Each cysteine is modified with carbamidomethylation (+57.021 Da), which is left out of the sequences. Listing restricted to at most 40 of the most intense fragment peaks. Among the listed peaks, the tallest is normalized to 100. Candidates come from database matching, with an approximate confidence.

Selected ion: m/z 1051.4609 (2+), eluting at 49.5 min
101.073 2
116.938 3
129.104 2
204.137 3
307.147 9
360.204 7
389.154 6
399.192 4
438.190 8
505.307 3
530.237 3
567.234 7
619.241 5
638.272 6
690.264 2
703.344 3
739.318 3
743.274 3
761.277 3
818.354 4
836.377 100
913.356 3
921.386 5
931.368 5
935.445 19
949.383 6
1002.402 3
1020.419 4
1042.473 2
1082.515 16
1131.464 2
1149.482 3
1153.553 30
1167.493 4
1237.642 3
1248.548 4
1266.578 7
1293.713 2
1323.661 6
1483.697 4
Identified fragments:
y2+: 307.147
y3+: 438.190
y4+: 567.234
y5+: 638.272
y6+: 739.318
y7+: 836.377
y8+: 935.445
y9+: 1082.515
y10+: 1153.553
y12+: 1323.661
y13+: 1483.697
b8+: 619.241
b11+: 949.383
b12+: 1020.419
b13+: 1167.493
y1-H2O+: 129.104
b11-H2O+: 931.368
b12-H2O+: 1002.402
b13-H2O+: 1149.482
b14-H2O+: 1248.548
a11+: 921.386
int. PTAE: 399.192
int. PTAEM: 530.237
int. PTAEMC: 690.264
Interpretation: TSGSGGGDCGIAFVPTAEMCK (confidence 90%)
Molecular formula: C85H136N24O32S3 | Calculated monoisotopic mass: 2100.8915 Da | Share of listed intensity explained: 83% | Bonds covered: 11 of 20 | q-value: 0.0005 | Source protein: phosphomevalonate kinase (PmvaK, A0A1D2KFS0) | Position in protein: 310-330 | Taxon: Brochothrix thermosphacta | Precursor neutral mass: 2100.907 Da | Order not shown by the fragments: T1-D8, G10-I11, C20-K21

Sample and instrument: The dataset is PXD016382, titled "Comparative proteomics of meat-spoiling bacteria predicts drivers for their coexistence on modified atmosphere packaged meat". The sample: material: bacterial cells; medium: meat simulation medium; time: exponential growth phase. Enzyme: trypsin. MS/MS on Q Exactive HF-X, fragmentation by HCD.